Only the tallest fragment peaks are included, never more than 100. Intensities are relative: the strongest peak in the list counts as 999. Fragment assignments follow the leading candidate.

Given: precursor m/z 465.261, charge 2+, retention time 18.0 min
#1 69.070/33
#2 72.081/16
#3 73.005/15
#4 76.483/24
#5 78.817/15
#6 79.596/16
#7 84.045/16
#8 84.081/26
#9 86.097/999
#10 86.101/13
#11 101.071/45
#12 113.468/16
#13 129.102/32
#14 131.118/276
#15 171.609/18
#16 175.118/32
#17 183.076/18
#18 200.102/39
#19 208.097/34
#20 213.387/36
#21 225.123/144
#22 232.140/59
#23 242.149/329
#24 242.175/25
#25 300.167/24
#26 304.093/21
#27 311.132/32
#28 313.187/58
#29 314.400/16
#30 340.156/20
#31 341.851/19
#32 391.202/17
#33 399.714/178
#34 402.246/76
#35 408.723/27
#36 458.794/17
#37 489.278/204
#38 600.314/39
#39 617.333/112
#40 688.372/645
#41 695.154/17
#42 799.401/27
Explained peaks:
| m/z | ion |
|---|---|
| 84.045 | imm(Q-NH3) |
| 86.097 | imm(L/I) |
| 101.071 | imm(Q) |
| 175.118 | y1 |
| 200.102 | int QA |
| 225.123 | b2-NH3 |
| 232.140 | y2 |
| 242.149 | b2 |
| 300.167 | y6-H2O^2 |
| 313.187 | b3 |
| 399.714 | y8-H2O^2 |
| 402.246 | y4 |
| 408.723 | y8^2 |
| 489.278 | y5 |
| 600.314 | y6-NH3 |
| 617.333 | y6 |
| 688.372 | y7 |
| 799.401 | y8-NH3 |
ID: IQAQSGIGR
Match confidence: 99%
PTMs: none | Molecular formula: C38H68N14O13 | Matched intensity: 80% | Neutral mass: 928.507 Da

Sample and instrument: Sample species: Maribacter sp. MAR_2009_72. Sample details: strain: MAR_2009_72 (DSM 29384); material: cells; medium: HaHa_100V with 0.3 g/L casamino acids; treatment: galactose; dose: 2 g/L; time: harvest at OD600 0.25. The peptides result from digestion with trypsin. Spectra from Q Exactive HF, fragmentation method HCD.